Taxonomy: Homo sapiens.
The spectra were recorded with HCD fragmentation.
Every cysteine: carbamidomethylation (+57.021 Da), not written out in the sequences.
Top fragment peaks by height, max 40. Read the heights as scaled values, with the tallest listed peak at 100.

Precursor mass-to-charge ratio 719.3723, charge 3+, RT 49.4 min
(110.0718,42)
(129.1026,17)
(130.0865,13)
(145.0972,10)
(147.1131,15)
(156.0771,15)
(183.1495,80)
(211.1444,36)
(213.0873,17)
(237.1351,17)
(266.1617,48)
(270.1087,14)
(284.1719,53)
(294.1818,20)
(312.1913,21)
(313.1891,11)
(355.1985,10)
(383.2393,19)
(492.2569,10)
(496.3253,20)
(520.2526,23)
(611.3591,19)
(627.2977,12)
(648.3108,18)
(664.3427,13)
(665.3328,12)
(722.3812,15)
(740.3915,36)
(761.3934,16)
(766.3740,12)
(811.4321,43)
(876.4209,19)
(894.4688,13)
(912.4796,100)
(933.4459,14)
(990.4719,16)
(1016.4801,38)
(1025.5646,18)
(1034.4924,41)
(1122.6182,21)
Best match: PDGLHQLDGTPLTAEDIVHK - 99%
Mods: none | Molecular formula: C94H150N26O32 | Share of listed intensity explained: 89% | Source protein: Secretogranin-3 (SCG3, Q8WXD2) | Species: Homo sapiens | Residues the ladder does not order: P1-D2, L4-H5, E15-D16
Peaks accounted for: y8 (912.48); int. PL-CO (183.15); y2 (284.17); y2-H2O (266.16); y7 (811.43); Imm-H (110.07); b10 (1034.49); b10-H2O (1016.48); int. PL (211.14); y6 (740.39); b5 (520.25); y10 (1122.62); int. TPL (312.19); y4 (496.33); int. TPL-H2O (294.18); b8 (876.42); y3 (383.24); b6 (648.31); y9 (1025.56); int. VH (237.14); y1-H2O (129.10); b2 (213.09); b7 (761.39); y1 (147.11); y6-H2O (722.38); b3 (270.11); b9 (933.45); y8-H2O (894.47); y1-NH3 (130.09); b13-H2O²⁺ (664.34); int. PLTAED (627.30); a5 (492.26)